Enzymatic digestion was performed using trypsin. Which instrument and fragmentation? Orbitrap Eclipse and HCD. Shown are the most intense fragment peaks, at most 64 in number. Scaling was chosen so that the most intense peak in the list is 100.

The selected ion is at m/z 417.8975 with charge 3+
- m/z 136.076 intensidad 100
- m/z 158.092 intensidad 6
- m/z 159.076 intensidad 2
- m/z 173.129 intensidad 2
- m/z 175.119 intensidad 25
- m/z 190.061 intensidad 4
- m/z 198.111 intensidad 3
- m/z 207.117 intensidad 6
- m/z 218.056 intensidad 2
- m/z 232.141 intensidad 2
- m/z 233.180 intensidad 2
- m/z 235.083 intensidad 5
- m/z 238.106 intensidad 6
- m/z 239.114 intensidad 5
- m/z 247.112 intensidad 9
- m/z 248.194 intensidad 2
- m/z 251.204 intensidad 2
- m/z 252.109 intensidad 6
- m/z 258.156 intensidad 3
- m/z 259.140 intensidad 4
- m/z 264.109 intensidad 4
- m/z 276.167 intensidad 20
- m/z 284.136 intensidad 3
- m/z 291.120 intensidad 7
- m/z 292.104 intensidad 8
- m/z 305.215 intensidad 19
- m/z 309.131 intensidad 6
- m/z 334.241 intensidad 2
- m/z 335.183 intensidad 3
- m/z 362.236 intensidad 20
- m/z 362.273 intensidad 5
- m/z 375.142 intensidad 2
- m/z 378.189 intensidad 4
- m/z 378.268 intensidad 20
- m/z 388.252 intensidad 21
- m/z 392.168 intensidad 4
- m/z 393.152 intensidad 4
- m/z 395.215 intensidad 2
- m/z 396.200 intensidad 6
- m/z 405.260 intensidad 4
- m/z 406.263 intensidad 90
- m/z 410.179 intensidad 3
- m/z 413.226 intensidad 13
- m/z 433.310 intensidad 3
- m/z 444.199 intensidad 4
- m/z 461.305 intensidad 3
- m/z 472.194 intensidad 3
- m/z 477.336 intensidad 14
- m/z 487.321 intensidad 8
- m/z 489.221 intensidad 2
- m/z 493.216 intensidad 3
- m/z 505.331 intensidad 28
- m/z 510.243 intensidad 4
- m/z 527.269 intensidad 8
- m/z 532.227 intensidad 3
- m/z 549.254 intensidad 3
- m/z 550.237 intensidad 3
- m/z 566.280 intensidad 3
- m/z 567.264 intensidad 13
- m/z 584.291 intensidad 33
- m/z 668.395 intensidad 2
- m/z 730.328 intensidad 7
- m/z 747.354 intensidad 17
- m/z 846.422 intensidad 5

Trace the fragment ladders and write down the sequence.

Precursor (3+) at m/z 417.8975: neutral mass 1250.671 Da.

The y-ion series, read from the C-terminus, with a start of 19.018 (water plus a proton):
y1 175.119: +156.101 = R
y2 276.167: +101.048 = T
y3 413.226: +137.059 = H
y4 527.269: +114.043 = N
y5 584.291: +57.022 = G
y6 747.354: +163.063 = Y
y7 846.422: +99.068 = V
Spacing between the final y ion and MH+: 405.26 = T with the terminal +304.21

b series, read from the N-terminus, starting from a proton (1.007):
b1 406.263: +405.256 = T with the terminal +304.21
b2 505.331: +99.068 = V
b3 668.395: +163.064 = Y

Match = [TMTpro]-TVYGNHTR, mass (calc.) = 1250.669 Da.

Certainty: very strong, 99%
Peak labels:
m/z 136.076: imm. Y
m/z 406.263: b1
m/z 584.291: y5
m/z 505.331: b2
m/z 175.119: y1
m/z 276.167: y2
m/z 378.268: a1
m/z 305.215: cleaved tag
m/z 747.354: y6
m/z 477.336: a2
m/z 413.226: y3
m/z 567.264: y5-17
m/z 527.269: y4
m/z 487.321: b2-18
m/z 730.328: y6-17
m/z 309.131: internal-GNH
m/z 158.092: y1-17
m/z 396.200: y3-17
m/z 252.109: internal-NH
m/z 207.117: y3(2+)
m/z 239.114: internal-HT
m/z 846.422: y7
m/z 510.243: y4-17
m/z 259.140: y2-17
m/z 410.179: internal-GNHT
m/z 284.136: y5-17(2+)
m/z 198.111: y3-18(2+)
m/z 258.156: y2-18
m/z 472.194: internal-YGNH
m/z 566.280: y5-18
m/z 668.395: b3
m/z 395.215: y3-18